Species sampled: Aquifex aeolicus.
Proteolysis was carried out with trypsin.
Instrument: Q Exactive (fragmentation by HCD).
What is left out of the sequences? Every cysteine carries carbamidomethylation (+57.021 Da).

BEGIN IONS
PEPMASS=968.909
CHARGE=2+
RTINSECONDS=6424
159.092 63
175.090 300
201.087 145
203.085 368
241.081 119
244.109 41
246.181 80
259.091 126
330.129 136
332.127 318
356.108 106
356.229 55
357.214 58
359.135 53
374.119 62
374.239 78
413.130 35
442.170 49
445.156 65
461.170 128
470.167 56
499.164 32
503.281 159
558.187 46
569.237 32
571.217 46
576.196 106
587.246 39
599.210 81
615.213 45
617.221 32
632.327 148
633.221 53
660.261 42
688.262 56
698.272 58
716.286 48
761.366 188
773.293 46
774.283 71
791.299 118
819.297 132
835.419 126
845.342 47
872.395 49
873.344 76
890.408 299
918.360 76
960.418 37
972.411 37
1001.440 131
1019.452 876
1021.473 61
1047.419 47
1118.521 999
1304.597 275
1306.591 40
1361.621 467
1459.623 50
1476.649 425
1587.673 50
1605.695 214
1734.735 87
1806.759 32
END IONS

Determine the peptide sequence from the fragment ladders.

The neutral mass calculated from the precursor m/z 968.909 and charge 2+ is 1935.803 Da.

y ladder (C-terminus first), start = water + proton (19.018):
y2 246.181: +227.163 = possibly K + V (order not shown)
y3 374.239: +128.058 = Q
y4 503.281: +129.042 = E
y5 632.327: +129.046 = E
y6 761.366: +129.039 = E
y7 890.408: +129.042 = E
y8 1019.452: +129.044 = E
y9 1118.521: +99.069 = V
y10 1304.597: +186.076 = W
y11 1361.621: +57.024 = G
y12 1476.649: +115.028 = possibly D
y13 1605.695: +129.046 = E
y14 1734.735: +129.040 = E
Going from the last y ion to the whole peptide (MH+): 202.08 = possibly A + M, or D + S, or T + T (order not shown)

From a start of one proton (1.007), the b ions read from the N-terminal end:
b2 203.085: +202.078 = possibly A + M, or D + S, or T + T (order not shown)
b3 332.127: +129.042 = E
b4 461.170: +129.043 = E
b5 576.196: +115.026 = possibly D
b6 633.221: +57.025 = G
b7 819.297: +186.076 = W
b8 918.360: +99.063 = V
b9 1047.419: +129.059 = E

Result: [202.078]EE[115.026]GWVEEEEEQ[227.163], incomplete where a mass is shown.

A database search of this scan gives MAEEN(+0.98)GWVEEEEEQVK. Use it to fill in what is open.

Gap 202.078 -> MA (202.078)
Gap 115.026 -> N(+0.98) (115.027)
Gap 227.163 -> VK (227.163)
Total: 1935.804 Da calculated, 1935.803 Da from the precursor.

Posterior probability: 0.99
Fragment ions:
| m/z | ion |
|---|---|
| 246.181 | y2 |
| 374.239 | y3 |
| 503.281 | y4 |
| 632.327 | y5 |
| 761.366 | y6 |
| 890.408 | y7 |
| 1019.452 | y8 |
| 1118.521 | y9 |
| 1304.597 | y10 |
| 1361.621 | y11 |
| 1476.649 | y12 |
| 1605.695 | y13 |
| 1734.735 | y14 |
| 203.085 | b2 |
| 332.127 | b3 |
| 461.170 | b4 |
| 576.196 | b5 |
| 633.221 | b6 |
| 819.297 | b7 |
| 918.360 | b8 |
| 1047.419 | b9 |
| 356.229 | y3-H2O |
| 357.214 | y3-NH3 |
| 872.395 | y7-H2O |
| 1001.440 | y8-H2O |
| 1459.623 | y12-NH3 |
| 1587.673 | y13-H2O |
| 558.187 | b5-H2O |
| 615.213 | b6-H2O |
| 175.090 | a2 |
| 791.299 | a7 |
| 201.087 | internal-AE |
| 241.081 | internal-EE-H2O |
| 244.109 | internal-GW |
| 259.091 | internal-EE |
| 330.129 | internal-AEE |
| 356.108 | internal-EEN(+0.98)-H2O |
| 359.135 | internal-N(+0.98)GW |
| 374.119 | internal-EEN(+0.98) |
| 445.156 | internal-AEEN(+0.98) |
| 159.092 | immonium W |